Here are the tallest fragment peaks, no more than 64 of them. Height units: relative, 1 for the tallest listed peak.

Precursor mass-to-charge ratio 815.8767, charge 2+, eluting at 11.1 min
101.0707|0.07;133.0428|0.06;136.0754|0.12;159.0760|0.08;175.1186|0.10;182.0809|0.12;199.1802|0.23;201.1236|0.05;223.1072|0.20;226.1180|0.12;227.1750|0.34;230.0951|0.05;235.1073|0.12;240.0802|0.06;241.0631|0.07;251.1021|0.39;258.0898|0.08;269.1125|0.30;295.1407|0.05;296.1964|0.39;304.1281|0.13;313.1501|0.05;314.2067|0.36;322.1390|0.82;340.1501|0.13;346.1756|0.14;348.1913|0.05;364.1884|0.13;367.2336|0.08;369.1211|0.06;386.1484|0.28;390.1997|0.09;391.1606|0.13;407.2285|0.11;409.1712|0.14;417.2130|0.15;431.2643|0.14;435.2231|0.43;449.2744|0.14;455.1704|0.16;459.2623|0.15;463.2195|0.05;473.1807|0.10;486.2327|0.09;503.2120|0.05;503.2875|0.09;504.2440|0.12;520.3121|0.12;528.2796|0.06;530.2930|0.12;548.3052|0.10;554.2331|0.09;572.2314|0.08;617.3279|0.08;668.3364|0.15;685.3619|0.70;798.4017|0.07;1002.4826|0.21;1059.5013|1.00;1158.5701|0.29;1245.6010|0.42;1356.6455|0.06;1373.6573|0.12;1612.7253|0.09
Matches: {"C[+57.0215]PQSVGWMPGLNER": "99%"}
Molecular formula: C69H107N21O21S2
Theoretical neutral mass: 1629.7392 Da
Explained intensity: 38%
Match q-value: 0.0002
Stretches of unproven order: C1-P2, W7-M8, P9-E13
Ion assignments:
m/z 175.1186: y1
m/z 685.3619: y6
m/z 1002.4826: y8
m/z 1059.5013: y9
m/z 1158.5701: y10
m/z 1245.6010: y11
m/z 1373.6573: y12
m/z 258.0898: b2
m/z 386.1484: b3
m/z 473.1807: b4
m/z 668.3364: y6-NH3
m/z 1356.6455: y12-NH3
m/z 240.0802: b2-H2O
m/z 369.1211: b3-NH3
m/z 455.1704: b4-H2O
m/z 554.2331: b5-H2O
m/z 133.0428: a1
m/z 230.0951: a2
m/z 295.1407: PQS-H2O internal
m/z 313.1501: PQS internal
m/z 101.0707: imm. Q

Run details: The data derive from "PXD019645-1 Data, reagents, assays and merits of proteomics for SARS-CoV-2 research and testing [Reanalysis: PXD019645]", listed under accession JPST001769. The enzyme used for digestion was trypsin. The peptides were measured on Orbitrap Fusion Lumos.